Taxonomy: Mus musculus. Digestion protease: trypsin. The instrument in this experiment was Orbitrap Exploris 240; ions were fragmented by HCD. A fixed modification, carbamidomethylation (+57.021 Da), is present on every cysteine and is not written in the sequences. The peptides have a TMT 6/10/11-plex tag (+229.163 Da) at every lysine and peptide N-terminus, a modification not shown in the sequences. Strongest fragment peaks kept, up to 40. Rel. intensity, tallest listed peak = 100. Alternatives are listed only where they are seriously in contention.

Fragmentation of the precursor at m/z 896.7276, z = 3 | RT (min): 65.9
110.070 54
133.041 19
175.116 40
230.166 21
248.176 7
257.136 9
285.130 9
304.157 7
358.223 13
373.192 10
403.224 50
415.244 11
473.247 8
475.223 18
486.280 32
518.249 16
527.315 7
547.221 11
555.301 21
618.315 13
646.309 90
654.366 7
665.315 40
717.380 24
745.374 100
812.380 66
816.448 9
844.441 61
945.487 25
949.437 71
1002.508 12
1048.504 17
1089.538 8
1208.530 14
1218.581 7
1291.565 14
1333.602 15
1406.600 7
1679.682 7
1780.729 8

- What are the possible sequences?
    QGACVVTGSEDM[+15.9949]CVHFFDVER (0.99)

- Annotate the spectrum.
  110.070,imm. H
133.041,imm. C(cam)
175.116,y1
230.166,cleaved tag
257.136,int. HF-CO
285.130,int. HF
304.157,y2
358.223,b1
403.224,y3
415.244,b2
475.223,y7 2+
486.280,b3
518.249,y4
547.221,int. HFFD
618.315,a4
646.309,b4
665.315,y5
717.380,a5
745.374,b5
812.380,y6
816.448,a6
844.441,b6
945.487,b7
949.437,y7
1002.508,b8
1048.504,y8
1089.538,b9
1208.530,y9
1218.581,b10
1291.565,y10-CH4SO
1333.602,b11
1406.600,y11-CH4SO
1679.682,y14-CH4SO
1780.729,y15-CH4SO

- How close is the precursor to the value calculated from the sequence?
  The expected m/z is 896.7400, making the error -13.8 ppm.

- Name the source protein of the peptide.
  WD repeat-containing protein 13 (Wdr13, Q91V09), residues 420 to 440.